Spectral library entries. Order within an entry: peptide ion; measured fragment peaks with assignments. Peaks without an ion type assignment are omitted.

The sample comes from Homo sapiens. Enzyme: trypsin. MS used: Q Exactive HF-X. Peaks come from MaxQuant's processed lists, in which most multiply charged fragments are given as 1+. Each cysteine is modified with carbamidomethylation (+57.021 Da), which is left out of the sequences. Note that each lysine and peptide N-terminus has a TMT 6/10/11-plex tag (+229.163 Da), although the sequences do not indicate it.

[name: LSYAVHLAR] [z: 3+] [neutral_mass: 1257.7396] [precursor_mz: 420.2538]
Product m/z | height | assignment
110.072 | 100 | imm H
112.087 | 4 | imm R-NH3
136.076 | 37 | imm Y
157.109 | 2 | y1-H2O
157.134 | 4 | int. LA-CO
158.093 | 8 | y1-NH3
175.119 | 47 | y1
185.129 | 4 | int. LA
209.140 | 2 | int. VH-CO
223.156 | 21 | int. HL-CO
229.130 | 9 | y2-NH3
230.171 | 28 | tag ion
237.135 | 7 | int. VH
246.157 | 24 | y2
248.654 | 37 | y4^2
251.151 | 25 | int. HL
298.188 | 2 | y5^2
308.172 | 3 | int. AVH
315.260 | 9 | a1
322.188 | 3 | int. HLA
342.215 | 7 | y3-NH3
343.255 | 24 | b1
350.220 | 3 | int. VHL
359.241 | 56 | y3
402.292 | 7 | a2
412.277 | 9 | b2-H2O
430.288 | 64 | b2
479.274 | 8 | y4-NH3
496.300 | 51 | y4
565.356 | 25 | a3
575.340 | 11 | b3-H2O
593.351 | 68 | b3
595.369 | 11 | y5
636.394 | 13 | a4
664.389 | 56 | b4
666.406 | 7 | y6
735.462 | 4 | a5
763.458 | 11 | b5
829.472 | 2 | y7
916.502 | 4 | y8
Match confidence: 0.99